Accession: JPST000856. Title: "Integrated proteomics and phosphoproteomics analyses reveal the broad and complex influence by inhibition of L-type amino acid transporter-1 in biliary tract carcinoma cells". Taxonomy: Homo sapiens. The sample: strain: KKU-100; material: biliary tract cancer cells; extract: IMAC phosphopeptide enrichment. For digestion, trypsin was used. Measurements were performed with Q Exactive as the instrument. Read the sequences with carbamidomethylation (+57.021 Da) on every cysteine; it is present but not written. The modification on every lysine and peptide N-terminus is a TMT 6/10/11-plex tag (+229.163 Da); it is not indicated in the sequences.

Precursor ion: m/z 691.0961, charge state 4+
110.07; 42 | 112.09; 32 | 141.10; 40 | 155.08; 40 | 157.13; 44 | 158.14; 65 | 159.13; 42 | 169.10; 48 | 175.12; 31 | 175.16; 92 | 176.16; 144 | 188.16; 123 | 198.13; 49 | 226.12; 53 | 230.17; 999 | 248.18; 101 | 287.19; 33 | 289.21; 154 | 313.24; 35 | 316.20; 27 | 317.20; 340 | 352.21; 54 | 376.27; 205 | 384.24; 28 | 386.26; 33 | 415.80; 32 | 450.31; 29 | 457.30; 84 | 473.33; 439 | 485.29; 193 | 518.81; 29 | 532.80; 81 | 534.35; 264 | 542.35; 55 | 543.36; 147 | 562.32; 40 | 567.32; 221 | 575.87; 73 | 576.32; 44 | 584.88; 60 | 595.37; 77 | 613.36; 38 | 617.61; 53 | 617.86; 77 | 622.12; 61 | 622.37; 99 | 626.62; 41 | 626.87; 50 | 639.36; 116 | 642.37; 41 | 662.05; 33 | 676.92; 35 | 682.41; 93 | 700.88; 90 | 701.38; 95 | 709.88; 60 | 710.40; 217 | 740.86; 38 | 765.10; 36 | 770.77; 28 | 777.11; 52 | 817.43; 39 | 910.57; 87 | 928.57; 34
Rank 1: SPAPGAPTRS(ph)PS(ph)TPAKS(ph)PK
Match confidence: low
Close rivals: SPAPGAPTRS(ph)PST(ph)PAKS(ph)PK (very low)
The fragments leave the site open.
Species: Homo sapiens
Fragment matches, taking the likeliest candidate: {"R-17 immonium": 112.09, "int(APG)": 226.12, "whole tag": 230.17, "a1": 289.21, "b1": 317.20, "y1": 376.27, "a2": 386.26, "y4-98(2+)": 450.31, "a3": 457.30, "y2": 473.33, "b3": 485.29, "b9(2+)": 532.80, "y6-98(2+)": 534.35, "y3-98": 542.35, "b10-98(2+)": 567.32, "y7-98(2+)": 584.88, "b5": 639.36, "a6": 682.41, "b6": 710.40}